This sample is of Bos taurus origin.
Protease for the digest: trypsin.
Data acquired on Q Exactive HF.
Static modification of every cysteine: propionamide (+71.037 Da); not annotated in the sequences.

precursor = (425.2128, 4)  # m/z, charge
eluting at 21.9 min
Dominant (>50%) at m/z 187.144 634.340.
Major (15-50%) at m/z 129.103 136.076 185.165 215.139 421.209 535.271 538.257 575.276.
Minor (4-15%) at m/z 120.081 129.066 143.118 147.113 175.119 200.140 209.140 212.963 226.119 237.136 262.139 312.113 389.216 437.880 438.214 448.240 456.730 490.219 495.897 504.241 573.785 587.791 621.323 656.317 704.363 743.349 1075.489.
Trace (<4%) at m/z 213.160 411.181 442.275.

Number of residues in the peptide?
15 residues in total.

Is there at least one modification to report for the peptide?
Nope.

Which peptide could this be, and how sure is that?
VICHVAEGDKADVDR
How sure: 0.99

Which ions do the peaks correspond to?
175.119	y1
185.165	a2
213.160	b2
389.216	y3
411.181	int. CHV
437.880	y12+++
438.214	y8++
495.897	y13+++
504.241	y4
538.257	y10++
575.276	y5
587.791	y11++
656.317	y12++
743.349	y13++
1075.489	y10

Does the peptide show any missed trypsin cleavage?
missed=1; after K10.

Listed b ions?
b2.